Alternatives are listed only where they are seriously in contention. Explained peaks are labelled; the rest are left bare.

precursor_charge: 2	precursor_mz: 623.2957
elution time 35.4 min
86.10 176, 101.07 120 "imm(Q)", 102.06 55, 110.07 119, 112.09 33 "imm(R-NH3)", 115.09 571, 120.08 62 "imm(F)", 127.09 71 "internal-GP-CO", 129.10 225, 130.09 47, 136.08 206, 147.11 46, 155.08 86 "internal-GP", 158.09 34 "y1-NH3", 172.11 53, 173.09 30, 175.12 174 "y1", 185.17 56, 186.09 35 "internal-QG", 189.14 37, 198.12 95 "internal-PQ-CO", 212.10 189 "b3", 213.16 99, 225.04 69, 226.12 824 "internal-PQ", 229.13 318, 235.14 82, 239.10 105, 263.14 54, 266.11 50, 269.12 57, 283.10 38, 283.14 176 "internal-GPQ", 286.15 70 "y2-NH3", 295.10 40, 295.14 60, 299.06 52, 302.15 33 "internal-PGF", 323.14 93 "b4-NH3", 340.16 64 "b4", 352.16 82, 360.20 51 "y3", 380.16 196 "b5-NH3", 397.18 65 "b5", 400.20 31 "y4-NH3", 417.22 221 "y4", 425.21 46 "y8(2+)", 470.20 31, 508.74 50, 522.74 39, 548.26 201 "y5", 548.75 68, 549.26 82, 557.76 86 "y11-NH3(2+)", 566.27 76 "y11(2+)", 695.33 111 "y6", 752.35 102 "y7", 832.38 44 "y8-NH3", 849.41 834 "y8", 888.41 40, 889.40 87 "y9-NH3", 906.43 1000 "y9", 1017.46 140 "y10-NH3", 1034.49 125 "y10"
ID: GGPQGPGFMGGQR
Conf.: 99%
Formula: C52H80N18O16S
Mass error: +3.9 ppm
Matched intensity: 65%
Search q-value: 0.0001

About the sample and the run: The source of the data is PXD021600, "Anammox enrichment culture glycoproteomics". Organisms in this study: Candidatus Kuenenia stuttgartensis and Candidatus Brocadia sapporoensis. Bead-beating lysis, TCA precipitation, reduction/alkylation, trypsin digestion, HLB desalting, optional ZIC glycopeptide enrichment or in-gel digestion; nanoLC C18 on Q Exactive Plus, DDA top10 (MS2 17K or 140K resolution). Experimental condition: material: enrichment culture biomass. Protease used: trypsin. Fragmentation: HCD.